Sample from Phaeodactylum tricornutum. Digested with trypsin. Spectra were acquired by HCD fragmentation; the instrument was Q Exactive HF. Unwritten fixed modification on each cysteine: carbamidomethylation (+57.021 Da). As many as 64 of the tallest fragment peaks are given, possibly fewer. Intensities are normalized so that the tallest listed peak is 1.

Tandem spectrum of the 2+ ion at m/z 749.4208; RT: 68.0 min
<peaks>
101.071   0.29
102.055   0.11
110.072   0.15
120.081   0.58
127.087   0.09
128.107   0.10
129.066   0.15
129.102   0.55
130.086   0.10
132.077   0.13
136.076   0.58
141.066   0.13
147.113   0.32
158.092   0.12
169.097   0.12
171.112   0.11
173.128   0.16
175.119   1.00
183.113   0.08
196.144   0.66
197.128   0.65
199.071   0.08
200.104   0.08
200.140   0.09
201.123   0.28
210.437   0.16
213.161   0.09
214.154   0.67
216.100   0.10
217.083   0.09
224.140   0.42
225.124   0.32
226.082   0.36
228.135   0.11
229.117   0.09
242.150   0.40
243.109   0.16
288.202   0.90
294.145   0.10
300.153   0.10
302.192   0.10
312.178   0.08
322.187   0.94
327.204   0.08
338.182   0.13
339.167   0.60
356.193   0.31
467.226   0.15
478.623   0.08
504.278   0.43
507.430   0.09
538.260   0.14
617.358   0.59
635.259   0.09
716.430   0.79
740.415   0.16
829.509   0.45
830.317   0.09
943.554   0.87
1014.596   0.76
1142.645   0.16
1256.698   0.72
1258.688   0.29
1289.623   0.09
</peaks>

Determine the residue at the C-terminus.
Arginine, symbol R.

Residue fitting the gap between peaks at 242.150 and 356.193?
Taking the difference yields 114.043, in agreement with asparagine (N), residue mass 114.043.

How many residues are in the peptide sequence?
13 residues.

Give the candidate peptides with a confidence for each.
QLNQANLVISEIR
Conf.: firm

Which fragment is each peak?
101.07 a1, 102.06 imm(E), 158.09 y1-NH3, 173.13 internal IS-CO, 175.12 y1, 183.11 internal IS-H2O, 199.07 internal SE-H2O, 200.10 internal QA, 200.14 internal LN-CO, 201.12 internal IS, 213.16 internal LV, 214.15 a2, 217.08 internal SE, 224.14 b2-H2O, 225.12 b2-NH3, 228.14 internal LN, 242.15 b2, 243.11 internal NQ, 288.20 y2, 327.20 internal NLV, 338.18 b3-H2O, 339.17 b3-NH3, 356.19 b3, 467.23 b4-NH3, 504.28 y4, 538.26 b5-NH3, 617.36 y5, 716.43 y6, 740.42 prec-H2O^2, 829.51 y7, 943.55 y8, 1014.60 y9, 1142.65 y10, 1256.70 y11

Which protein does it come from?
ATP synthase subunit b, chloroplastic (atpF, A0T0E9), residues 81 to 93.

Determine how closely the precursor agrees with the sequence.
The mass error is -2.7 ppm, as the calculated m/z is 749.4228.